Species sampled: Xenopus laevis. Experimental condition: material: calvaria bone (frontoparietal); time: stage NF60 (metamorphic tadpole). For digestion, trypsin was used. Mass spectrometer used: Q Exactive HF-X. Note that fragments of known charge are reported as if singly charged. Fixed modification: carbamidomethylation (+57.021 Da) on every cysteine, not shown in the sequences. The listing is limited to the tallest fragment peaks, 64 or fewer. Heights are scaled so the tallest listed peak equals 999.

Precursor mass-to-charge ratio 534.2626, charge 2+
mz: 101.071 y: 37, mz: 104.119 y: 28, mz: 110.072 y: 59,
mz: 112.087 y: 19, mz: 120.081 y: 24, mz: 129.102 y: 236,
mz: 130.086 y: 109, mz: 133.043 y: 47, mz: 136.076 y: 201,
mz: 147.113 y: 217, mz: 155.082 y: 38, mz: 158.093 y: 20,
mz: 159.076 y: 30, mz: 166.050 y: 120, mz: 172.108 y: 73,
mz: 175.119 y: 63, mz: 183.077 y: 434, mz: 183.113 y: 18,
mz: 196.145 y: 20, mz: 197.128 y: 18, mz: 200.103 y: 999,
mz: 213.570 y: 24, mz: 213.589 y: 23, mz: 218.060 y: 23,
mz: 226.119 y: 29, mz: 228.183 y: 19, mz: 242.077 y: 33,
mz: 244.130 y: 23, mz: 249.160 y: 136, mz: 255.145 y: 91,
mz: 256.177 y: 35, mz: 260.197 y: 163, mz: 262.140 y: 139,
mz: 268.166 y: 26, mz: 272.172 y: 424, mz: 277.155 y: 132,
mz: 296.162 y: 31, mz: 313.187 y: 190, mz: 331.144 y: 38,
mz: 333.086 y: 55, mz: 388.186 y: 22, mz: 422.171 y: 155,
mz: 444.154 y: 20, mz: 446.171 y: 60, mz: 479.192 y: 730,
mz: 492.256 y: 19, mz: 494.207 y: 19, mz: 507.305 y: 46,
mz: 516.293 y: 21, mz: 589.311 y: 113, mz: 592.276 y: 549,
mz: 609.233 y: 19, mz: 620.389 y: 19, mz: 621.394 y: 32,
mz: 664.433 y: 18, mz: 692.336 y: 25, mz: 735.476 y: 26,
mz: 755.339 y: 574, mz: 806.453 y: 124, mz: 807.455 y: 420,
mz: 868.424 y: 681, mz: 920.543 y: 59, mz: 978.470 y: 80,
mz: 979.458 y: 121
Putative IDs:
  AQLYIGCDK - high, 99%
Modifications: only the fixed ones
Chemical formula: C46H74N12O15S
Theoretical neutral mass: 1066.5117 Da
Intensity explained: 73%
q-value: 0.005
Measured neutral mass: 1066.511 Da
Peak identities: 101.071 = Q immonium | 129.102 = y1-H2O | 130.086 = y1-NH3 | 133.043 = C(cam) immonium | 136.076 = Y immonium | 147.113 = y1 | 172.108 = a2 | 183.077 = b2-NH3 | 200.103 = b2 | 218.060 = int GC | 244.130 = y2-H2O | 249.160 = int LY-CO | 262.140 = y2 | 277.155 = int LY | 296.162 = b3-NH3 | 313.187 = b3 | 331.144 = int IGC | 333.086 = int GCD | 422.171 = y3 | 446.171 = int IGCD | 479.192 = y4 | 494.207 = int YIGC | 592.276 = y5 | 755.339 = y6 | 868.424 = y7 | 978.470 = y8-H2O | 979.458 = y8-NH3